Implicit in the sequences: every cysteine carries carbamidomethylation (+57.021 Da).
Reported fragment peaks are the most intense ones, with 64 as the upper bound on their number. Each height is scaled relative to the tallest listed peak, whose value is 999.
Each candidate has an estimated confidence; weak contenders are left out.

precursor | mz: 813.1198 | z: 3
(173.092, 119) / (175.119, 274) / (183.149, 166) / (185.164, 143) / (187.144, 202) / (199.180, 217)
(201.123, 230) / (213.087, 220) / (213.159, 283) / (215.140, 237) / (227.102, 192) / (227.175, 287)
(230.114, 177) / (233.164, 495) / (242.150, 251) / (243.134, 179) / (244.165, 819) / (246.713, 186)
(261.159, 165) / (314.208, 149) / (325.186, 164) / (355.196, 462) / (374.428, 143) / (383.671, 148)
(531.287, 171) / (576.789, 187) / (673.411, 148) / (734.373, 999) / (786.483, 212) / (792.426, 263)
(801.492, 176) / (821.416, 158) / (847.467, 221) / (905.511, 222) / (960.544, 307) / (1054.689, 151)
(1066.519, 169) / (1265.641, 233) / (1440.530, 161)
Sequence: LLLDHEALSCLLVLLFVDEPK [fairly high, 90%]
Chemical formula: C113H185N25O32S; Theoretical neutral mass: 2436.3338 Da; Mass error: +1.5 ppm; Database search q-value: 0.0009; Species: Homo sapiens; Neutral mass: 2436.338 Da
Peak annotations: y(2) at 244.17; y(6) at 734.37; y(7) at 847.47; y(8) at 960.54; b(2) at 227.18; b(7) at 792.43; b(8) at 905.51; b(10)^2 at 576.79; y(3)-H2O at 355.20; a(2) at 199.18; internal LV-CO at 185.16; internal LS at 201.12; internal LV at 213.16; internal EP at 227.10; internal LF-CO at 233.16; internal LF at 261.16

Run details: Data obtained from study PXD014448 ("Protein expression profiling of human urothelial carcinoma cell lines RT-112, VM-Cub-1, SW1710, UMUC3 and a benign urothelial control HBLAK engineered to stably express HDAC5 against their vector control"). Organism: Homo sapiens. The study examines how stable lentiviral overexpression of HDAC5 changes the proteome of four urothelial carcinoma cell lines (RT112, VM-Cub-1, SW1710, UM-UC-3), each compared with its vector-only control. A benign immortalized urothelial cell line (HBLAK) with vector only was included as a non-cancerous reference. Sample details: strain: VM-CUB-1; material: cultured cells; genotype: empty vector control; health: urothelial carcinoma; medium: DMEM GlutaMAX with 10% fetal calf serum. enzyme=trypsin. MS instrument: Q Exactive | fragmentation: HCD.